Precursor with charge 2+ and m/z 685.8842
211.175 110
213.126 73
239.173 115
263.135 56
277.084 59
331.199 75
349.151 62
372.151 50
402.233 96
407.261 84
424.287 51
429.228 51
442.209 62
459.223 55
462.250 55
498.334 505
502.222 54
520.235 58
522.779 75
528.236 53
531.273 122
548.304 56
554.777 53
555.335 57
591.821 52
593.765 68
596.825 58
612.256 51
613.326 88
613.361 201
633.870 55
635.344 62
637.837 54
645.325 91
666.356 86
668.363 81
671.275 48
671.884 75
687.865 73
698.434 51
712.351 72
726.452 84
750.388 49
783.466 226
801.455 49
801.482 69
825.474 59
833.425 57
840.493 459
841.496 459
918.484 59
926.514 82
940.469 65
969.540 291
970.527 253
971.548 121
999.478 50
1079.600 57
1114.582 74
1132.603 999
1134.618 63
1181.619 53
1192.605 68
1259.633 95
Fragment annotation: 211.18 a2, 239.17 b2, 263.14 int(VY), 402.23 b3, 498.33 y4, 531.27 b4, 613.36 y5, 645.33 b6, 726.45 y6, 783.47 y7, 840.49 y8, 841.50 y8 iso1, 969.54 y9, 1114.58 y10-H2O, 1132.60 y10
Call: [Delta:H(2)C(2)]-IVYEGGIDPILR - 85%
Theoretical neutral mass: 1369.7606 Da
Mass error: -4.9 ppm
Backbone bonds with an ion: 7 of 11
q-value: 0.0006
Protein: Eosinophil peroxidase (EPX, P11678)
Protein positions: 509-520
Taxon: Homo sapiens
Residues whose order the peaks leave open: I1-V2, P9-R12

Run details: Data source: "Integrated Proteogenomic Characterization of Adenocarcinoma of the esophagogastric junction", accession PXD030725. The sample is from Homo sapiens. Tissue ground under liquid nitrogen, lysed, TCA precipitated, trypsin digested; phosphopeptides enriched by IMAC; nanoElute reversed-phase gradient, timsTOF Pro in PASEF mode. The sample: material: esophagogastric junction tissue. Cleavage enzyme: trypsin.